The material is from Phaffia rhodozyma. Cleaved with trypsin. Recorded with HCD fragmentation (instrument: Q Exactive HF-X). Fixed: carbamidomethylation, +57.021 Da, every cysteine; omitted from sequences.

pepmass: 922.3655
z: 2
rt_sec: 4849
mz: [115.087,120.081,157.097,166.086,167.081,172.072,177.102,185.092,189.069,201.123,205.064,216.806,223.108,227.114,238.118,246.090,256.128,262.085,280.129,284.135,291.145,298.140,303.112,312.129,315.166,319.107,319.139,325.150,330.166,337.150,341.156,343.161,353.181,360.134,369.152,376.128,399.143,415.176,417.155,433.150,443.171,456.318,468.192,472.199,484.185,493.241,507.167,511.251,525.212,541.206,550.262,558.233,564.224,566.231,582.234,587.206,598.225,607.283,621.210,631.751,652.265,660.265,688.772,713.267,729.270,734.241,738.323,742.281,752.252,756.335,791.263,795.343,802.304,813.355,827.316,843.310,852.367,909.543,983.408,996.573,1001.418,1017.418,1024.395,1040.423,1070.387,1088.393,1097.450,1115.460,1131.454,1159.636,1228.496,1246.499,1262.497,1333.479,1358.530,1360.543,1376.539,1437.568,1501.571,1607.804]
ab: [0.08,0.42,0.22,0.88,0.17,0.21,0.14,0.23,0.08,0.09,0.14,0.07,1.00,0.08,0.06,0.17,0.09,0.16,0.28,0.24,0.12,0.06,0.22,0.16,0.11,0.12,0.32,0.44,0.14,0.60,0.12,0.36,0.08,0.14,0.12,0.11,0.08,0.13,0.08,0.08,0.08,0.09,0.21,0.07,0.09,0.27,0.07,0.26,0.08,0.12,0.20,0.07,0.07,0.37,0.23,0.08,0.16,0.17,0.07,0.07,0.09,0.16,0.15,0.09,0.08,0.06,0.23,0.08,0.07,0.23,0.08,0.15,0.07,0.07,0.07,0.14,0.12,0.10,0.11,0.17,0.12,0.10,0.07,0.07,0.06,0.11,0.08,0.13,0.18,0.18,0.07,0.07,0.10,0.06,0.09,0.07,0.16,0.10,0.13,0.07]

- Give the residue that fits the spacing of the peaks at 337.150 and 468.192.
  Observed difference: 131.042. Matching residue: methionine (M). Residue mass: 131.040.

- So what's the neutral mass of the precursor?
  Applying (m/z − 1.00728) × 2 yields 1842.716 Da.

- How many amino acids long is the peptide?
  22 amino acid residues.

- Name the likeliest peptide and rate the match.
  TGPSPAGGMGGMGGM(+15.99)GGMGGGF
Match confidence: secure

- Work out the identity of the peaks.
  166.086 = y1 | 223.108 = y2 | 280.129 = y3 | 337.150 = y4 | 468.192 = y5 | 525.212 = y6 | 582.234 = y7 | 729.270 = y8 | 843.310 = y10 | 1088.393 = y13 | 1333.479 = y16 | 1501.571 = y18 | 256.128 = b3 | 343.161 = b4 | 511.251 = b6 | 756.335 = b9 | 813.355 = b10 | 1001.418 = b12 | 1115.460 = b14 | 1262.497 = b15 | 1376.539 = b17 | 319.139 = y4-H2O | 1024.395 = y13-CH4SO | 1437.568 = y18-CH4SO | 238.118 = b3-H2O | 325.150 = b4-H2O | 493.241 = b6-H2O | 550.262 = b7-H2O | 607.283 = b8-H2O | 738.323 = b9-H2O | 795.343 = b10-H2O | 852.367 = b11-H2O | 983.408 = b12-H2O | 1040.423 = b13-H2O | 1097.450 = b14-H2O | 1358.530 = b17-H2O | 315.166 = a4 | 157.097 = internal PS-CO | 167.081 = internal PS-H2O | 172.072 = internal GGG | 185.092 = internal PS | 189.069 = internal GM | 205.064 = internal GM(+15.99) | 246.090 = internal GGM | 262.085 = internal GGM(+15.99) | 303.112 = internal GGMG | 319.107 = internal GGM(+15.99)G | 353.181 = internal PSPA | 120.081 = immonium F